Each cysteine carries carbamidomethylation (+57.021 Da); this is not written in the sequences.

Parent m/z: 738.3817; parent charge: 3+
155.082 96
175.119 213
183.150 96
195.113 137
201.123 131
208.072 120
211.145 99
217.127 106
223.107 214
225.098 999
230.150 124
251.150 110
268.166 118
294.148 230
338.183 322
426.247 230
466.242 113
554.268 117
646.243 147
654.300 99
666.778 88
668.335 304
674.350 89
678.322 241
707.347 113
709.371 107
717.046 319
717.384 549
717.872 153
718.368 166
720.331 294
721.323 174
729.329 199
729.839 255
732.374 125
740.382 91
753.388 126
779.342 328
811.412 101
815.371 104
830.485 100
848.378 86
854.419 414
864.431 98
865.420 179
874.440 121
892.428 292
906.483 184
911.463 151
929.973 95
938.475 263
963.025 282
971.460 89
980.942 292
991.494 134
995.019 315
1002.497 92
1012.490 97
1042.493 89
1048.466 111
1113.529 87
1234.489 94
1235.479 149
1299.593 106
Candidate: SHIQQLRVEEDVASDLVM[+15.9949]K
Posterior probability: 0.90
Calculated monoisotopic mass: 2212.1158 Da
Precursor error: +3.4 ppm
Intensity explained: 46%
Cleavages seen: 9 of 18
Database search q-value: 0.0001
Protein's organism: Mus musculus
Peak labels:
- 225.098: b2
- 717.384: p-CH4SO 3+ 13C
- 854.419: b15 2+
- 338.183: b3
- 717.046: p-CH4SO 3+
- 995.019: y17 2+
- 668.335: b11 2+
- 963.025: y17-CH4SO 2+
- 938.475: y16 2+
- 294.148: y2
- 906.483: y16-CH4SO 2+
- 718.368: b12 2+ 13C
- 717.872: b12 2+
- 753.388: b13 2+
- 732.374: p-H2O 3+
- 230.150: y2-CH4SO
- 874.440: y15 2+
- 466.242: b4
- 709.371: y18 3+
- 929.973: y16-NH3 2+
Likely co-fragmented peptide: HVNGQDQIVPGLYACGEAACASVHGANR (4+, m/z 738.60): y1 175.119, y7 740.382, b7 779.342, y8 811.412, b8 892.428, b9 991.494, y13 1299.593

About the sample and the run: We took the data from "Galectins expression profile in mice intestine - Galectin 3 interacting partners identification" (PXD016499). The sample was obtained from Mus musculus. Conditions of this sample: strain: C57BL/6; material: jejunum enterocytes. The enzyme used for digestion was trypsin. Which fragmentation method? HCD.